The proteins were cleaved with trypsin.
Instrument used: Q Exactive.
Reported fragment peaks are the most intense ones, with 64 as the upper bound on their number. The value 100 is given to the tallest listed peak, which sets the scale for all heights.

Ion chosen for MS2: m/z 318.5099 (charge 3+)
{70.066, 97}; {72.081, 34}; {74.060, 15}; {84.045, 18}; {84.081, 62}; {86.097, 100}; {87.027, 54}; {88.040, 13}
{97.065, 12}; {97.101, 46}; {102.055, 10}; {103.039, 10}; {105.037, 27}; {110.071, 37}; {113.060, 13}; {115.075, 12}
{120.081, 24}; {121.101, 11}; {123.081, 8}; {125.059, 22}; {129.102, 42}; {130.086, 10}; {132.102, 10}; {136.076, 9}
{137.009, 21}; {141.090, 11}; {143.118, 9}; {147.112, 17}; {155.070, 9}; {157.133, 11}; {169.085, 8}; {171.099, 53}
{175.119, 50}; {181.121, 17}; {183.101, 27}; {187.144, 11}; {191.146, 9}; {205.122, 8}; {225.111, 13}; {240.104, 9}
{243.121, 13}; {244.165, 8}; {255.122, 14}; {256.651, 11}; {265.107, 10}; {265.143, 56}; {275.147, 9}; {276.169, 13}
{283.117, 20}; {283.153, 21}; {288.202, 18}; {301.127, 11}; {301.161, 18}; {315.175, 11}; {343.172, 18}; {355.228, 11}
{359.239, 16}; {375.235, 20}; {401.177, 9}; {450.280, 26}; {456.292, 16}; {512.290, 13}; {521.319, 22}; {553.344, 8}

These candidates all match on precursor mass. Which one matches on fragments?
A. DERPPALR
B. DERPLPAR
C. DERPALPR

Answer: A
Tally of matched b and y ions: 7 for A, 5 for B and 5 for C.

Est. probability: 99%
Fragment ions: 175.119 is y1; 288.202 is y2; 359.239 is y3; 456.292 is y4; 553.344 is y5; 355.228 is y6 2+; 401.177 is b3; 88.040 is a1; 70.066 is Imm-P; 84.045 is Imm-E-H2O; 86.097 is Imm-L/I; 102.055 is Imm-E